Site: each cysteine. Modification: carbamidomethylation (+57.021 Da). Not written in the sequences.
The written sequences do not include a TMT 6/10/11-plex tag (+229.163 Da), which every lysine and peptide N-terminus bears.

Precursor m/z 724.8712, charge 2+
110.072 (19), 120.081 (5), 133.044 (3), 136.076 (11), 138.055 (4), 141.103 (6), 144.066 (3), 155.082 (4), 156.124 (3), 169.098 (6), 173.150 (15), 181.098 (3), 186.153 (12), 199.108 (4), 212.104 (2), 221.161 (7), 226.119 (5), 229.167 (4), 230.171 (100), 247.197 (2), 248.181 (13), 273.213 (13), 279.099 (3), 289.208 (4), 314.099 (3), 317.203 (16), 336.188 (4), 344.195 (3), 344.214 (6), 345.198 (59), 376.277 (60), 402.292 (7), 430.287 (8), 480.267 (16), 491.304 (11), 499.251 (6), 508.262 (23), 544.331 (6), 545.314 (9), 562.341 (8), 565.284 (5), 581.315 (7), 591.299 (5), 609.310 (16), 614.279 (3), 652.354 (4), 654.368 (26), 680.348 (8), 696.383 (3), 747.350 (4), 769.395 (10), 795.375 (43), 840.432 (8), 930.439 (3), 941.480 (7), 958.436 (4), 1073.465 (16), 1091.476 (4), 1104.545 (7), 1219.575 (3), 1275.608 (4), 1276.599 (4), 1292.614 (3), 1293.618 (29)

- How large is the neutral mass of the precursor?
  A neutral mass of 1447.728 Da follows from (m/z − 1.00728) × 2.

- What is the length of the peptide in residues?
  A total of 8 residues.

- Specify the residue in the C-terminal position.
  Lysine (K)

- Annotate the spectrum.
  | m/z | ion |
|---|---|
| 376.277 | y1 +K |
| 491.304 | y2 +D |
| 654.368 | y3 +Y |
| 769.395 | y4 +D |
| 840.432 | y5 +A |
| 941.480 | y6 +T |
| 1104.545 | y7 +Y |
| 345.198 | b1 +N[+0.9840] |
| 508.262 | b2 +Y |
| 609.310 | b3 +T |
| 680.348 | b4 +A |
| 795.375 | b5 +D |
| 958.436 | b6 +Y |
| 1073.465 | b7 +D |
| 591.299 | b3-H2O |
| 317.203 | a1 |
| 480.267 | a2 |
| 581.315 | a3 |
| 652.354 | a4 |
| 930.439 | a6 |
| 279.099 | int DY |
| 136.076 | immonium Y |
| 230.171 | tag ion |

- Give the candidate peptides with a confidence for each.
  N[+0.9840]YTADYDK
Chance of being right: 99%

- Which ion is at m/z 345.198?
  mz=345.198; ion=b1; description=the first residue (N), charge 1+

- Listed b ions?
  b1, b2, b3, b4, b5, b6 and b7.